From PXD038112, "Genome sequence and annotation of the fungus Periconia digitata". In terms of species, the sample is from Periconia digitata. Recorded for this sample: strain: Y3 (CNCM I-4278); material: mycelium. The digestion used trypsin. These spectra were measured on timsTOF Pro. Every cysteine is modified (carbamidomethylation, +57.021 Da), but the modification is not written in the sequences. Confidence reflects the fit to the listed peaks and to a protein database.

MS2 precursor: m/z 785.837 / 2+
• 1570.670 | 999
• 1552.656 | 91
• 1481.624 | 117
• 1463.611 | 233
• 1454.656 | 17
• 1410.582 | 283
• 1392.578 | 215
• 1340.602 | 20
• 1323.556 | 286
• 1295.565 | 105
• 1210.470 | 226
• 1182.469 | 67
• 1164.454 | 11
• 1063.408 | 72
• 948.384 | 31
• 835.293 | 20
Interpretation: DDDTNHHIDFISAA 0.99
PTMs: none
Formula: C66H95N19O26
Matched intensity: 96%
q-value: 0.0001
Source protein: Ubiquitin-activating enzyme E1 1 (PDIGIT_LOCUS1867, A0A9W4U4U1)
Cleavage: one end was not made by the enzyme
Assignments: b7 835.293; b8 948.384; b9 1063.408; a10 1182.469; b10 1210.470; a11 1295.565; b11 1323.556; y12 1340.602; b12-H2O 1392.578; b12 1410.582; b13-H2O 1463.611; b13 1481.624; precursor 1570.670